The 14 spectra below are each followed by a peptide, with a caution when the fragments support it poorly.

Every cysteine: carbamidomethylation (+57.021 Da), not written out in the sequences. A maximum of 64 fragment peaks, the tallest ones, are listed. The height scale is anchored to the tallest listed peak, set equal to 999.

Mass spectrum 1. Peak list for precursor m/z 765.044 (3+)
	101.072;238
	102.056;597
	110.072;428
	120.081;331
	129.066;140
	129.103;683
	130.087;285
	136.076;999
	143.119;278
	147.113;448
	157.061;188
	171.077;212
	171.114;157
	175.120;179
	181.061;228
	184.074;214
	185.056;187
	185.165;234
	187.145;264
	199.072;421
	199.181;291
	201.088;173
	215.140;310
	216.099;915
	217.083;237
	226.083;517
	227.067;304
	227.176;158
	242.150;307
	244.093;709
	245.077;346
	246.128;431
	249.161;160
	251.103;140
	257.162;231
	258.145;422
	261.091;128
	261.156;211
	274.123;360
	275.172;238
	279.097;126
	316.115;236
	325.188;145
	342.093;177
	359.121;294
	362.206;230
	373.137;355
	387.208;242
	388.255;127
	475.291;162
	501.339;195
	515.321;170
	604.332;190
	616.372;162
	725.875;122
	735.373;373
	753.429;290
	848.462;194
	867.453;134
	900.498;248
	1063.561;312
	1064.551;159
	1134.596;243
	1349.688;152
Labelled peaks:
  147.113 y1 +K
  275.172 y2 +Q
  388.255 y3 +I
  501.339 y4 +L
  616.372 y5 +D
  753.429 y6 +H
  900.498 y7 +F
  1063.561 y8 +Y
  1134.596 y9 +A
  1349.688 y11 +SQ
  725.875 y12^2 +T
  244.093 b2 +NE
  359.121 b3 +D
  129.103 y1-18
  130.087 y1-17
  257.162 y2-18
  258.145 y2-17
  226.083 b2-18
  227.067 b2-17
  342.093 b3-17
  216.099 a2
  129.066 int(AG)
  143.119 int(GI-28)
  171.114 int(GI)
  187.145 int(LT-28)
  199.181 int(IL-28)
  201.088 int(EA)
  215.140 int(LT)
  217.083 int(ED-28)
  227.176 int(IL)
  242.150 int(IQ)
  245.077 int(ED)
  316.115 int(DEA)
  373.137 int(DEAG)
  101.072 immonium Q
  102.056 immonium E
  110.072 immonium H
  120.081 immonium F
  136.076 immonium Y
Shortlist:
1. NEDEAGILTSQAYFHDLIQK at M+1 (very high)
Mods: none
Elemental formula: C101H154N26O35
Calculated monoisotopic mass: 2291.1070 Da
Order not shown by the fragments: N1-E2, E4-L8, S10-Q11

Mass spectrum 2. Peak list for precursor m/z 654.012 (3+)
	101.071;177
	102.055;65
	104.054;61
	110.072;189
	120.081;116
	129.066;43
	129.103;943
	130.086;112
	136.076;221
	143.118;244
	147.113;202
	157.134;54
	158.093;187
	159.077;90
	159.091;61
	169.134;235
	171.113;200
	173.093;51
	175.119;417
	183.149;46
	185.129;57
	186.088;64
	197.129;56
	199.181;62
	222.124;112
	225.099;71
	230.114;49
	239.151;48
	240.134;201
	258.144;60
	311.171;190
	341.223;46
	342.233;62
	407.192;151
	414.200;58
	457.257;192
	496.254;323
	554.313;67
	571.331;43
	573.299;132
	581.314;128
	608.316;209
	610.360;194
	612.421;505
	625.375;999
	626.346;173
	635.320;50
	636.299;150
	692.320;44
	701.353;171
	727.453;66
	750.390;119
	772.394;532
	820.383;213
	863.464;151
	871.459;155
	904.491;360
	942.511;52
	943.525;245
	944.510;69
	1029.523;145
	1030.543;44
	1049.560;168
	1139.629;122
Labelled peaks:
  175.119 y1 +R
  612.421 y5
  727.453 y6 +D
  943.525 y8 +TD
  1139.629 y10 +PV
  407.192 b3 +KYD
  692.320 b6 +PST
  820.383 b7 +Q
  158.093 y1-17
  414.200 int(PSTQ)
  101.071 immonium Q
  136.076 immonium Y
Shortlist:
1. KYDPSTQPVTDDPVKIR at M+1 (high)
Mods: none
Elemental formula: C86H139N23O29
Calculated monoisotopic mass: 1958.0109 Da
Order not shown by the fragments: K1-D3, P4-T6, P8-V9, T10-D11, P13-I16

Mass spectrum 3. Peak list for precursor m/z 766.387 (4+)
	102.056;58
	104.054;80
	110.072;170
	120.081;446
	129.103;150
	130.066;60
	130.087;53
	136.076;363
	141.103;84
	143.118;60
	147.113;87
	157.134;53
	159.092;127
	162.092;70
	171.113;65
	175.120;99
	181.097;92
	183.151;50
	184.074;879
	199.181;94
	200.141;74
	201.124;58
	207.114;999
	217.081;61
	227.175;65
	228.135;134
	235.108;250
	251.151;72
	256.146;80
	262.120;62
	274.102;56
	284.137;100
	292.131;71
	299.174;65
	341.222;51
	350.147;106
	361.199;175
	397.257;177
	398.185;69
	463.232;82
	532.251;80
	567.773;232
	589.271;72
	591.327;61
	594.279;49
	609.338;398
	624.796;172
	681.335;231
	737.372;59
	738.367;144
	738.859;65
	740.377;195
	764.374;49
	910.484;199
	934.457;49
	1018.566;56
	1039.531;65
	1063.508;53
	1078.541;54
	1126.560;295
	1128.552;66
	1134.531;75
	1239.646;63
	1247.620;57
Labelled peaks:
  147.113 y1 +K
  397.257 y3 +HL
  609.338 y5 +PD
  740.377 y6 +M
  910.484 y8 +GI
  1039.531 y9 +E
  1126.560 y10 +S
  1239.646 y11 +I
  235.108 b2 +SF
  129.103 y1-18
  130.087 y1-17
  591.327 y5-18
  207.114 a2
  143.118 int(GL-28)
  171.113 int(GL)
  199.181 int(LI-28)
  200.141 int(IN-28)
  201.124 int(IS)
  217.081 int(SE)
  227.175 int(LI)
  228.135 int(IN)
  251.151 int(HL)
  262.120 int(FN)
  274.102 int(SEG)
  299.174 int(AIN)
  341.222 int(INL)
  350.147 int(PDH)
  398.185 int(NPW)
  463.232 int(PDHL)
  102.056 immonium E
  104.054 immonium M
  110.072 immonium H
  120.081 immonium F
  159.092 immonium W
Shortlist:
1. SFNPWNSAAHGLEAINLISEGIMPDHLK at M+1 (moderate)
2. SFN[Deamidated]PWNSAAHGLEAINLISEGIMPDHLK (very low)
The 1 Da shift has two readings: isotope or deamidation.

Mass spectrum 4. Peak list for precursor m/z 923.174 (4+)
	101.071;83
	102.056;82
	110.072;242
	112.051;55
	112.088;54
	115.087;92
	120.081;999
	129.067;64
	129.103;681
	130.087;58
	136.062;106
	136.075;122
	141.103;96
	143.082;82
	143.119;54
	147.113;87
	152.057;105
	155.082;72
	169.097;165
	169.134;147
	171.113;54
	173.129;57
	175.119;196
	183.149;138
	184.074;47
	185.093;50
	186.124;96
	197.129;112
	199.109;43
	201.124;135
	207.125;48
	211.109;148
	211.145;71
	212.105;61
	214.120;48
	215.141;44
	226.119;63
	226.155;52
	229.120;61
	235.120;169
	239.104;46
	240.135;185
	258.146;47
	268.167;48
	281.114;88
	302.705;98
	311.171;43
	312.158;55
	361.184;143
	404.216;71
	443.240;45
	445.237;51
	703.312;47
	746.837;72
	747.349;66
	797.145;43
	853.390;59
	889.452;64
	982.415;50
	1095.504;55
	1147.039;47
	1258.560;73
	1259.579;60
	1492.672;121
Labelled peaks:
  175.119 y1 +R
  361.184 y3 +GE
  982.415 y8
  1095.504 y9 +L
  1258.560 y10 +Y
  1492.672 y12 +PH
  746.837 y12^2
  186.124 b2 +GK
  169.097 b2-17
  240.135 b5-18^2
  312.158 int(PVD)
  101.071 immonium Q
  102.056 immonium E
  110.072 immonium H
  112.088 immonium R-17
  120.081 immonium F
  136.075 immonium Y
Shortlist:
1. GKPVDQQDHS[Phospho]PKPSPSGNFIPHYLETEFDGER at M+1 (very low)
2. GKPVDQQDHSPKPS[Phospho]PSGNFIPHYLETEFDGER at M+1 (very low)
3. GKPVDQQDHSPKPSPS[Phospho]GNFIPHYLETEFDGER at M+1 (very low)
The fragments leave the site open.

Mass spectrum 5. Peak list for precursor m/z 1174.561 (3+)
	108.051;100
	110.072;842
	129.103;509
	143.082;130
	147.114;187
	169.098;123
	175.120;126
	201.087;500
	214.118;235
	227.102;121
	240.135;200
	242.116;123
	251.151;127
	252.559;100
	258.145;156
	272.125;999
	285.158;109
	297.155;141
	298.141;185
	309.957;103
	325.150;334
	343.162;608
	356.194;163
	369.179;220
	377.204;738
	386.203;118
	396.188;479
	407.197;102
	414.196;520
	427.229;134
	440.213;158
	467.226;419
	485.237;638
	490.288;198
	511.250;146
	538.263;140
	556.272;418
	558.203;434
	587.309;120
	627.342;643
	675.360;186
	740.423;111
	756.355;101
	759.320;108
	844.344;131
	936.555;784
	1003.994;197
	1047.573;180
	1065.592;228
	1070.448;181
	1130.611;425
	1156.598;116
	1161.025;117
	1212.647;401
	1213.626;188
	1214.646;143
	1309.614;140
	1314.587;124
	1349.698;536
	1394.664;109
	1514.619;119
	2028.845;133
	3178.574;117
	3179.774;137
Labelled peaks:
  147.114 y1 +K
  377.204 y3 +TE
  490.288 y4 +L
  627.342 y5 +H
  740.423 y6 +I
  936.555 y8 +PV
  1065.592 y9 +E
  1212.647 y10 +F
  1349.698 y11 +H
  675.360 y11^2
  201.087 b2 +EA
  272.125 b3 +A
  343.162 b4 +A
  414.196 b5 +A
  485.237 b6 +A
  556.272 b7 +A
  756.355 b9 +AE
  1314.587 b14
  129.103 y1-18
  258.145 y2-18
  1047.573 y9-18
  1309.614 y23-18^2
  325.150 b4-18
  396.188 b5-18
  467.226 b6-18
  538.263 b7-18
  386.203 a5
  143.082 int(AA)
  169.098 int(AP)
  214.118 int(AAA)
  227.102 int(PE)
  251.151 int(IH)
  285.158 int(AAAA)
  298.141 int(EAP)
  558.203 int(PESED)
  110.072 immonium H
Shortlist:
1. EAAAAAAAEKGEEDEAPESEDVHFEPVIHLTEK at M+2 (very high)
Mods: none
Elemental formula: C151H231N39O58
Calculated monoisotopic mass: 3518.6325 Da
Order not shown by the fragments: E1-A2, A8-E9, K10-D14, E15-V22, P26-V27, T31-E32

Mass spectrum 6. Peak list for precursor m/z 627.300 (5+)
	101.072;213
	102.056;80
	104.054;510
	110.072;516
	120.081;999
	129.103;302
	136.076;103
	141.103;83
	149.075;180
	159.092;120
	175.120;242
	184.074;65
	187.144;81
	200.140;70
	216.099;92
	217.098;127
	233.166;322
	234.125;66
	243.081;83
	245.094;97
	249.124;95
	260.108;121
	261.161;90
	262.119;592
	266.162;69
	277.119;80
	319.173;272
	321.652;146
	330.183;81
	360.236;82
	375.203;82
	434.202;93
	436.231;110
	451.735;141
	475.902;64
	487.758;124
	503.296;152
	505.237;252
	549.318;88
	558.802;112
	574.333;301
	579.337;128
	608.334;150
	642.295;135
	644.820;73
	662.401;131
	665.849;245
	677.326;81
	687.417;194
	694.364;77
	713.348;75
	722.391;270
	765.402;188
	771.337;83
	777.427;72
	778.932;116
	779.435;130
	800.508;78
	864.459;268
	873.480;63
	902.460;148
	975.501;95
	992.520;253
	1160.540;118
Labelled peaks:
  175.120 y1 +R
  319.173 y3 +GS
  434.202 y4 +D
  505.237 y5 +A
  642.295 y6 +H
  321.652 y6^2
  771.337 y7 +E
  1160.540 y10 +FEI
  644.820 y11^2 +K
  713.348 y12^2 +H
  475.902 y12^3
  260.108 b2 +MQ
  243.081 b2-17
  101.072 immonium Q
  102.056 immonium E
  104.054 immonium M
  110.072 immonium H
  120.081 immonium F
Shortlist:
1. MQFEEGERDLVMLQHKFEIEHADGSR at M+1 (high)
Mods: none
Elemental formula: C134H207N39O44S2
Calculated monoisotopic mass: 3130.4601 Da
Order not shown by the fragments: M1-Q2, F3-Q14, F17-I19, G24-S25

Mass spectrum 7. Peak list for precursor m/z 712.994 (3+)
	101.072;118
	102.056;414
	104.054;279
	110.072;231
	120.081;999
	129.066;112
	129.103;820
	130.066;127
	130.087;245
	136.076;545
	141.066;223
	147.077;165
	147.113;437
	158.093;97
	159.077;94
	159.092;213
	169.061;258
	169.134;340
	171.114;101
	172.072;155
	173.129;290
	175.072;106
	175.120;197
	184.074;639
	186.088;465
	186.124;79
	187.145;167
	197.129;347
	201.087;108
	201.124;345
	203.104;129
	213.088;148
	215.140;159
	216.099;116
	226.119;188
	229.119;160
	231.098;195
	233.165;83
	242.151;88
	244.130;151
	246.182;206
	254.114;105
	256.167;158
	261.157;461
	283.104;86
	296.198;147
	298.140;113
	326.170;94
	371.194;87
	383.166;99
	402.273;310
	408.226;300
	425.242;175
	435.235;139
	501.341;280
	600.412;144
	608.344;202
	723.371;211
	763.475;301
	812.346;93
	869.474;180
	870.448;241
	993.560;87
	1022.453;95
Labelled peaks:
  147.113 y1 +K
  261.157 y2 +N
  408.226 y3 +F
  608.344 y5 +SL
  723.371 y6 +D
  870.448 y7 +F
  186.088 b2 +AN
  1022.453 b10
  129.103 y1-18
  130.087 y1-17
  244.130 y2-17
  169.061 b2-17
  283.104 b3-17
  383.166 b4-18
  158.093 a2
  104.054 immonium M
  120.081 immonium F
Shortlist:
1. ANNTLGNVTDNMFDSLFNK, carrying a sodium ion in place of a proton (+21.982 Da) at an undetermined site (high)

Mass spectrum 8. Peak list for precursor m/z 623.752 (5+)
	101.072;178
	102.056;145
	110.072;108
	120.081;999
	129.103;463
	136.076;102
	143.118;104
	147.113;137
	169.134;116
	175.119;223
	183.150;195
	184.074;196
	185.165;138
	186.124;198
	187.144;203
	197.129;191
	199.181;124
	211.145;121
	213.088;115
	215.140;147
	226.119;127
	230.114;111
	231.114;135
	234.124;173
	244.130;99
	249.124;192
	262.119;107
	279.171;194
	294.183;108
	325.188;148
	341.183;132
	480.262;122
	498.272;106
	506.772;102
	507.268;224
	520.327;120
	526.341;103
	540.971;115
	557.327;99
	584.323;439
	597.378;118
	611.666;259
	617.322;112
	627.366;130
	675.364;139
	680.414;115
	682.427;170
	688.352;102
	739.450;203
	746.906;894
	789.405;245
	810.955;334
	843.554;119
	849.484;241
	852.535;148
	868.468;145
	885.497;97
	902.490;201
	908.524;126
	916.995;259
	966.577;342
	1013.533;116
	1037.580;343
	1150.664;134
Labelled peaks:
  175.119 y1 +R
  584.323 y9^2
  746.906 y12^2 +PLD
  498.272 y12^3
  810.955 y13^2 +K
  540.971 y13^3
  868.468 y14^2 +D
  916.995 y15^2 +P
  611.666 y15^3
  186.124 y3-18^2
  627.366 b5-18
  1037.580 b9-18
  1150.664 b10-18
  102.056 a1
  249.124 a2
  183.150 int(PL-28)
  187.144 int(TL-28)
  197.129 int(TL-18)
  211.145 int(PL)
  213.088 int(PD)
  215.140 int(TL)
  244.130 int(DK)
  341.183 int(PDK)
  110.072 immonium H
  120.081 immonium F
Shortlist:
1. EFVLRPLAELIPDKPLDHTRPWTLTR at M+1 (low)

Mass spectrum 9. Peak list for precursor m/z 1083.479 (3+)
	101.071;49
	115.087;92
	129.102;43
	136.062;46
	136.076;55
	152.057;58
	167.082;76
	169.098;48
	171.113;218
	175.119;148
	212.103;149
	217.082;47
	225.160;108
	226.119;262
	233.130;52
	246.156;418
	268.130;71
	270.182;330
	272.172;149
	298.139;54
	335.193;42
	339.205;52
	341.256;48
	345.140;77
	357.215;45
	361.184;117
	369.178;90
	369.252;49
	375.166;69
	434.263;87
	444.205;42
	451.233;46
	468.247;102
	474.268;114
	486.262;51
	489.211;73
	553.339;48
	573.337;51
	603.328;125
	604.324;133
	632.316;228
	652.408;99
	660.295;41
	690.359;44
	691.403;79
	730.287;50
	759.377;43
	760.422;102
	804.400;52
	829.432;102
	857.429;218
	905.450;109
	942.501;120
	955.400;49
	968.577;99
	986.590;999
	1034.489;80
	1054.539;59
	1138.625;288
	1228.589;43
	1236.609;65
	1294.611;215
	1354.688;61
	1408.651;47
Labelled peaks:
  175.119 y1 +R
  272.172 y2 +P
  603.328 y5 +PYA
  690.359 y6 +S
  804.400 y7 +N
  905.450 y8 +T
  1034.489 y9 +E
  1294.611 y11 +PY
  1408.651 y12 +N
  730.287 b6
  955.400 b9 +PGA
  632.316 b6-98
  857.429 b9-98
  226.119 int(APG)
  345.140 int(ETN)
  375.166 int(YNP)
  451.233 int(PGAPQ)
  101.071 immonium Q
  136.076 immonium Y
Shortlist:
1. T[Phospho]ASRYAPGAPQPSTPN[Deamidated]YNPYETNSPYAPR (low)
2. T[Phospho]ASRYAPGAPQ[Deamidated]PSTPNYNPYETNSPYAPR (very low)
3. TAS[Phospho]RYAPGAPQPSTPNYNPYETNSPYAPR at M+1 (very low)
4. T[Phospho]ASRYAPGAPQPSTPNYNPYETNSPYAPR at M+1 (very low)

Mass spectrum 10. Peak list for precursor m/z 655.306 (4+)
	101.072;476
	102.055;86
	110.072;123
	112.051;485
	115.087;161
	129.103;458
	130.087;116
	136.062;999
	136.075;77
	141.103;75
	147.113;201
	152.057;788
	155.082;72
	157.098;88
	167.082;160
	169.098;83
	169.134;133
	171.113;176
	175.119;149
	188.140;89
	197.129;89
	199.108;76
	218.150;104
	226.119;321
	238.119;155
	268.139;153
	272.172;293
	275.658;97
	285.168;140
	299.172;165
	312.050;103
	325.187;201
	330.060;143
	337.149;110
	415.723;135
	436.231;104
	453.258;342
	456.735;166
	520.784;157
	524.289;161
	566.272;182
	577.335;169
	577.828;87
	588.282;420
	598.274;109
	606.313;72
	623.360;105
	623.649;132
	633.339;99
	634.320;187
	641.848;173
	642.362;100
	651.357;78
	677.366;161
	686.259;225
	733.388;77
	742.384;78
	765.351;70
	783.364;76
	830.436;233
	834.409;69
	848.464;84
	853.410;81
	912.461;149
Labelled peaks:
  147.113 y1 +K
  218.150 y2 +A
  742.384 y7
  520.784 y10^2 +AAR
  641.848 y12^2 +EI
  677.366 y13^2 +A
  285.168 b2 +QR
  453.258 b4 +PA
  275.658 b5^2 +P
  651.357 b6 +T
  853.410 b8 +SD
  129.103 y1-18
  130.087 y1-17
  268.139 b2-17
  436.231 b4-17
  101.072 a1
  623.360 a6
  102.055 immonium E
Shortlist:
1. QRPAPTSDDS[Phospho]EAEIAARPNANQAK at M+1 (moderate)
2. QRPAPTS[Phospho]DDSEAEIAARPNANQAK at M+1 (very low)
The fragments leave the site open.

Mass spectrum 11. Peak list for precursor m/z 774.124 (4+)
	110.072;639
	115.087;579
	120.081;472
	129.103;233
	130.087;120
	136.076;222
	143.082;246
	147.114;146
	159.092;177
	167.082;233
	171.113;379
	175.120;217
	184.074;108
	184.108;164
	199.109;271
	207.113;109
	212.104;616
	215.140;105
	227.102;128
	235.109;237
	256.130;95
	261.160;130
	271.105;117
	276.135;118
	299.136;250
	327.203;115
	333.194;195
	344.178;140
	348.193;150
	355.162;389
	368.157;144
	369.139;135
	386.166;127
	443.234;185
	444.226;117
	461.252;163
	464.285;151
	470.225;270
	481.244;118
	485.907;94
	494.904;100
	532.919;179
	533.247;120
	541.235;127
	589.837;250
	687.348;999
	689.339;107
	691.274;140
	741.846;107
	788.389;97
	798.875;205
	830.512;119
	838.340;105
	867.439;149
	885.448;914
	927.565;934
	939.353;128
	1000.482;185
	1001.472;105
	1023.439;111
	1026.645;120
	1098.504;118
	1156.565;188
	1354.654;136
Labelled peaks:
  147.114 y1 +K
  333.194 y2 +W
  461.252 y3 +Q
  687.348 y5 +PE
  344.178 y5^2
  885.448 y7 +PT
  443.234 y7^2
  1000.482 y8 +D
  1156.565 y10 +GV
  1354.654 y12 +PT
  143.082 b2 +AA
  788.389 b8
  129.103 y1-18
  130.087 y1-17
  444.226 y3-17
  867.439 y7-18
  115.087 a2
  171.113 int(PT-28)
  184.108 int(PN-28)
  199.109 int(PT)
  212.104 int(PN)
  227.102 int(PE)
  256.130 int(PTG)
  261.160 int(IF)
  299.136 int(PNS)
  348.193 int(SIF)
  355.162 int(PEQ)
  386.166 int(PNSS)
  470.225 int(PTGVD)
  110.072 immonium H
  120.081 immonium F
  159.092 immonium W
Shortlist:
1. AAPNSSIFLFHACAHNPTGVDPTPEQWK at M+1 (moderate)
2. AAPN[Deamidated]SSIFLFHACAHNPTGVDPTPEQWK (very low)
3. AAPNSSIFLFHACAHN[Deamidated]PTGVDPTPEQWK (very low)
The 1 Da shift has two readings: isotope or deamidation.

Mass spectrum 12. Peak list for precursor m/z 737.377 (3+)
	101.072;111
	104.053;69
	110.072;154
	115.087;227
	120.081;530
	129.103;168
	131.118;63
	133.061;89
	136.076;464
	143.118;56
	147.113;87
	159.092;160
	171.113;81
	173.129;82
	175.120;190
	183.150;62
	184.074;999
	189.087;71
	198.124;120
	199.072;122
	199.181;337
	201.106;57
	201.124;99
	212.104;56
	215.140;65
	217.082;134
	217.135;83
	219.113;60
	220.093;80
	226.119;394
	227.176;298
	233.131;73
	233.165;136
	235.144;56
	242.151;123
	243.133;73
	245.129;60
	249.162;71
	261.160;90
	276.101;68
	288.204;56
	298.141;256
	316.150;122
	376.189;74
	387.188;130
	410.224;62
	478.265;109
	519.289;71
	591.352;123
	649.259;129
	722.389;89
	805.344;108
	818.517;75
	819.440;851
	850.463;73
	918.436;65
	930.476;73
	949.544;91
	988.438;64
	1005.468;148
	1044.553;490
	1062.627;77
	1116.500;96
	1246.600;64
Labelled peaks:
  175.120 y1 +R
  478.265 y4 +TTT
  591.352 y5 +L
  722.389 y6 +M
  819.440 y7 +P
  410.224 y7^2
  1044.553 y9 +PQ
  217.082 b2 +DT
  316.150 b3 +V
  387.188 b4 +A
  930.476 y8-17
  199.072 b2-18
  298.141 b3-18
  189.087 a2
  276.101 int(SMG)
  101.072 immonium Q
  104.053 immonium M
  120.081 immonium F
Shortlist:
1. DTVAFLESMGLPQPMLTTTR at M+2 (high)
Mods: none
Elemental formula: C96H158N24O31S2
Calculated monoisotopic mass: 2207.0966 Da
Order not shown by the fragments: D1-T2, F5-L11, P12-Q13

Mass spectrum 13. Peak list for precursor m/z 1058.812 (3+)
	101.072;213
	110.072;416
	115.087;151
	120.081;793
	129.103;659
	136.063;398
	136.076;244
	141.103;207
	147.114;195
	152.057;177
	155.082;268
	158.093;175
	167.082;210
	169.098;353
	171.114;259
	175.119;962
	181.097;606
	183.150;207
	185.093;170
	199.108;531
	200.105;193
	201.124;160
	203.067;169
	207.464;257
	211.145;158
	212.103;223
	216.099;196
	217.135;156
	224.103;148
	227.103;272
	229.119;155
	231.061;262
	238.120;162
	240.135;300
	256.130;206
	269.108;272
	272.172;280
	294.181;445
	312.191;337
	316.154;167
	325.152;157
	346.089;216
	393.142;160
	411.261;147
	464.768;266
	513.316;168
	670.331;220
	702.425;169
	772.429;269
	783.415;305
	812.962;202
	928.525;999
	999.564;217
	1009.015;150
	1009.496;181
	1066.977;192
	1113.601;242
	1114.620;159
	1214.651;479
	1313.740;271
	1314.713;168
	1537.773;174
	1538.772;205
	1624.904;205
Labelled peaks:
  175.119 y1 +R
  702.425 y7
  928.525 y9 +PE
  464.768 y9^2
  999.564 y10 +A
  1113.601 y11 +N
  1214.651 y12 +T
  1313.740 y13 +V
  1624.904 y16 +PTI
  812.962 y16^2
  231.061 b2 +DD
  346.089 b3 +D
  158.093 y1-17
  203.067 a2
  216.099 int(ASG)
  294.181 int(LPT-18)
  312.191 int(LPT)
  411.261 int(PTIV)
Shortlist:
1. DDDSDS[Phospho]MTSSSVELPTIVTNAPEAASGLKR at M+1 (very low)
2. DDDSDSMTS[Phospho]SSVELPTIVTNAPEAASGLKR at M+1 (very low)
3. DDDSDSMTSS[Phospho]SVELPTIVTNAPEAASGLKR at M+1 (very low)
4. DDDSDSMT[Phospho]SSSVELPTIVTNAPEAASGLKR at M+1 (very low)
The fragments leave the site open.

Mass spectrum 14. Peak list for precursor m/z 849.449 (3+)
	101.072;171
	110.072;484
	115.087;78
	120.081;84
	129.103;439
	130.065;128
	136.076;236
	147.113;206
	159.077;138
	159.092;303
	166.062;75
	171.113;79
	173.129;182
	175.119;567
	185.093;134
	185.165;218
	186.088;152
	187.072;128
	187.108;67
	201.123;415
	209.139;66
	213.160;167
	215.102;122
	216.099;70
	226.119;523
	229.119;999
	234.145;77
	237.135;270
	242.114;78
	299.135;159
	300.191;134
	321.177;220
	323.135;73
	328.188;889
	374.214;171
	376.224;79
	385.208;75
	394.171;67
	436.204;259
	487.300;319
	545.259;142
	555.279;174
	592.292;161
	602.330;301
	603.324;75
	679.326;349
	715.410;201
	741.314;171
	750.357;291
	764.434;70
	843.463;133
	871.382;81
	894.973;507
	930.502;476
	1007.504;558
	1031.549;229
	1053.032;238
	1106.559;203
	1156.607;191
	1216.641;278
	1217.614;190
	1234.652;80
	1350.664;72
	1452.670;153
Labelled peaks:
  147.113 y1 +K
  234.145 y2 +S
  321.177 y3 +S
  436.204 y4 +D
  592.292 y6 +GV
  679.326 y7 +S
  750.357 y8 +A
  1007.504 y11 +GTV
  1106.559 y12 +V
  1234.652 y13 +K
  894.973 y18^2
  1053.032 y22^2
  1216.641 y25^2 +DVL
  229.119 b2 +ID
  328.188 b3 +V
  1156.607 b24^2
  129.103 y1-18
  1217.614 y13-17
  201.123 a2
  300.191 a3
  159.077 int(GT)
  171.113 int(LG)
  185.165 int(VL-28)
  187.108 int(DV-28)
  213.160 int(VL)
  215.102 int(DV)
  216.099 int(GGT)
  226.119 int(PQ)
  385.208 int(DVLG)
  555.279 int(PQTLD)
  101.072 immonium Q
Shortlist:
1. IDVLGGTTPQTLDKVGTVASGVDSSK at M+1 (very high)
Mods: none
Elemental formula: C108H185N29O41
Calculated monoisotopic mass: 2544.3283 Da
Order not shown by the fragments: G5-T8, P9-D13, G16-V18, G21-V22

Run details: Taxonomy: Neurospora crassa. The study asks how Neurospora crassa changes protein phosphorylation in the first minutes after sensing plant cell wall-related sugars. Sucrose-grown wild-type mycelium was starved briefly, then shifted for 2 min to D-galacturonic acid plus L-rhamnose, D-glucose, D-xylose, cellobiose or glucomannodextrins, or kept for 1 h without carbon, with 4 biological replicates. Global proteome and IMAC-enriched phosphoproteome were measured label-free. The digesting enzyme was trypsin. Spectrometer: Q Exactive.